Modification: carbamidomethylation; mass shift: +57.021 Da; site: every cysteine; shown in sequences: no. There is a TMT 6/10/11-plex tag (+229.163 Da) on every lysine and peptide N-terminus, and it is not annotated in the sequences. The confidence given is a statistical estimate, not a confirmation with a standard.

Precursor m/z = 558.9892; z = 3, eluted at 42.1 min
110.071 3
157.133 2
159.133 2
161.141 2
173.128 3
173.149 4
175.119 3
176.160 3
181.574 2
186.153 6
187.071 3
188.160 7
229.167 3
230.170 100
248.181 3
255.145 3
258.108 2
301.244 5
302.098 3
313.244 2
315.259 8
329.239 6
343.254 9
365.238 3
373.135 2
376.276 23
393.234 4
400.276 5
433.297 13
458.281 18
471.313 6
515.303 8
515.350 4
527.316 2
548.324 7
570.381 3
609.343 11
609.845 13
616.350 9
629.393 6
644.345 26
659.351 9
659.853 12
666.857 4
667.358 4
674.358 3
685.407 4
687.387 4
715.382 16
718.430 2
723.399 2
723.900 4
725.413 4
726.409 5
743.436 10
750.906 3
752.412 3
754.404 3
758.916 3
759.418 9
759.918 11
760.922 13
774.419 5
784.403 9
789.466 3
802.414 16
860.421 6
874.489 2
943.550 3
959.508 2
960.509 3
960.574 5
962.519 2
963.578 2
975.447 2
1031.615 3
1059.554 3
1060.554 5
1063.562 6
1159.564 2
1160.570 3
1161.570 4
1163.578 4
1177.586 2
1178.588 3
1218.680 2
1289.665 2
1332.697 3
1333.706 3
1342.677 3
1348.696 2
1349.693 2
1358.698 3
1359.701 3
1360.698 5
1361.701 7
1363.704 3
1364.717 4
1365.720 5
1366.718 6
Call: LDGEASINNRK (99%)
Formula: C65[13C]8H125N19[15N]2O23 | Calculated mass: 1673.9466 Da | Bond coverage: 7 of 10 | Source protein: Activator of 90 kDa heat shock protein ATPase homolog 1 (Ahsa1, Q8BK64) | Taxon: Mus musculus | Neutral mass: 1673.946 Da
Identified fragments:
| m/z | ion |
|---|---|
| 230.170 | intact tag |
| 644.345 | b4 |
| 376.276 | y1 |
| 458.281 | b2 |
| 715.382 | b5 |
| 802.414 | b6 |
| 609.845 | y9(2+) M+1 |
| 609.343 | y9(2+) |
| 743.436 | y4-NH3 |
| 616.350 | a4 |
| 343.254 | b1 |
| 784.403 | b6-H2O |
| 515.303 | b3 |
| 315.259 | a1 |
| 629.393 | y3-NH3 |
| 774.419 | a6 |
| 960.574 | y6 |
| 667.358 | y10(2+) M+1 |
| 515.350 | y2-NH3 |
| 687.387 | a5 |
| 666.857 | y10(2+) |
| 302.098 | internal DGE |
| 1333.706 | y10 M+1 |
| 1031.615 | y7 |
| 943.550 | y6-NH3 |
| 1332.697 | y10 |
| 258.108 | internal GEA |
| 373.135 | internal DGEA |

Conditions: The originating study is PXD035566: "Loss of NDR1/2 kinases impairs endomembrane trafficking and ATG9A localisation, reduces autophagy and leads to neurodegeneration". Species of origin: Mus musculus. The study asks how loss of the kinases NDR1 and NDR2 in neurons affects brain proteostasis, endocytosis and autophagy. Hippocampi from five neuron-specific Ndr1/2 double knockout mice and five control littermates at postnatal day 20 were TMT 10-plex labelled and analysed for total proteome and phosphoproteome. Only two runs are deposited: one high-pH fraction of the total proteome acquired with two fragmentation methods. Sample conditions: strain: C57BL/6J background; material: hippocampus; time: postnatal day 20; extract: total proteome (phospho-enrichment flow-through), high-pH reversed-phase fraction; tmt mix: 5 control and 5 Ndr1/2 double knockout hippocampi; fraction: high-pH fraction 4. Protease: trypsin. Acquisition details: instrument Orbitrap Eclipse, fragmentation HCD.